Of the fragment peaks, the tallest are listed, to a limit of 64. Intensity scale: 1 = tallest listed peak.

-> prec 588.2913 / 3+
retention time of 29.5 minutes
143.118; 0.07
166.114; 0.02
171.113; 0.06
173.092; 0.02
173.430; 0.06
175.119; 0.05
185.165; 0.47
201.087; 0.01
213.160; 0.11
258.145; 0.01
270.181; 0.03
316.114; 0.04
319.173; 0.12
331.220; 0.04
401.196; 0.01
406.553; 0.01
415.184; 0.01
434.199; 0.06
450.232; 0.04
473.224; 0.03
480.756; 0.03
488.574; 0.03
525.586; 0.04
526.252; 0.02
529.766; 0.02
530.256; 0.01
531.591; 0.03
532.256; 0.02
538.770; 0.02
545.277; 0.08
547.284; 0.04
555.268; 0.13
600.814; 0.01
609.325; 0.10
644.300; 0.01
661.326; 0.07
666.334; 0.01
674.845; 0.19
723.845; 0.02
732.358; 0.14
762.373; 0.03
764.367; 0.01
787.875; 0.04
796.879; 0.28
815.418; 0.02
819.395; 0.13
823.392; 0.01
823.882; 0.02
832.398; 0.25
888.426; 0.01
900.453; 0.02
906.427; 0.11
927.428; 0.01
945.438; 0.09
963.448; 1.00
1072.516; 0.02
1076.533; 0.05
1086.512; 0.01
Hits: {"VAEDMKEQAAMVERR": "very high"}
Formula: C71H123N23O25S2 | Error: +1.1 ppm | Share of listed intensity explained: 38% | Bond coverage: 9 of 14 | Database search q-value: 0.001 | Order not fixed by the main ion series: Q8-E13
Annotation: 175.12 = y_1, 331.22 = y_2, 166.11 = y_2++, 480.76 = y_8++, 545.28 = y_9++, 609.33 = y_10++, 674.85 = y_11++, 732.36 = y_12++, 488.57 = y_12+++, 796.88 = y_13++, 531.59 = y_13+++, 832.40 = y_14++, 555.27 = y_14+++, 171.11 = b_2, 415.18 = b_4, 815.42 = y_7-NH3, 1072.52 = y_9-NH3, 600.81 = y_10-NH3++, 666.33 = y_11-NH3++, 723.85 = y_12-NH3++, 787.88 = y_13-H2O++, 823.39 = y_14-H2O++, 823.88 = y_14-NH3++, 143.12 = a_2, 316.11 = int(AED)

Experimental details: The proteins underwent trypsin digestion. Instrument used: Orbitrap Fusion. Fragmentation used: HCD.